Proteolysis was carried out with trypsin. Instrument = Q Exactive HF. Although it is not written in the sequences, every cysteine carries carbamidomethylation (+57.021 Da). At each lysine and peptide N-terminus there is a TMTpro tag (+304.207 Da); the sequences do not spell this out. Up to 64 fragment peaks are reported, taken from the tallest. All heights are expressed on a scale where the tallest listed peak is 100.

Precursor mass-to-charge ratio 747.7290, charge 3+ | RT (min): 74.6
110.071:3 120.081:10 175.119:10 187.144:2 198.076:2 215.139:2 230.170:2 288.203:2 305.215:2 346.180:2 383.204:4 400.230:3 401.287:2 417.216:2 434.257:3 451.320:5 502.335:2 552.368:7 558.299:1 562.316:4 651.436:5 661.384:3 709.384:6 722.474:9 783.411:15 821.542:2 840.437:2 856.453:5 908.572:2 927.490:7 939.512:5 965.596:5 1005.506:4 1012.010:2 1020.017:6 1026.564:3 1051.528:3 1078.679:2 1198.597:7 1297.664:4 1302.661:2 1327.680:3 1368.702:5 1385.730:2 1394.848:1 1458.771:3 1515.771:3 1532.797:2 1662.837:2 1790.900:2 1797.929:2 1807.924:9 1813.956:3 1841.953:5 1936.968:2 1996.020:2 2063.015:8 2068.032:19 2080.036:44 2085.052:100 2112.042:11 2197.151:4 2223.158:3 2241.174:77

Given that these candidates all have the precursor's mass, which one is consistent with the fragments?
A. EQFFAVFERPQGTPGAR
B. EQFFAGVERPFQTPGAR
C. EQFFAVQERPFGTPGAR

Candidate A. The b and y ions that match come to 19 for A, 14 for B and 15 for C.

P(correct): 99%
What each peak is: parent 2241.174, y8 783.411, imm(F) 120.081, y1 175.119, y16 1807.924, y11-NH3 1198.597, b5 927.490, b3 709.384, b4 856.453, b13 1841.953, y9 939.512, y13-NH3 1368.702, b2 562.316, y4-NH3 383.204, y12-NH3 1297.664, y4 400.230, y10-NH3 1051.528, y14-NH3 1515.771, b6 1026.564, b1 434.257, a13 1813.956, b9 1458.771, y14 1532.797, y15^2 840.437, y16-NH3 1790.900, y15-NH3 1662.837, y13 1385.730, b15 1996.020, whole tag 305.215, b8 1302.661, y6 558.299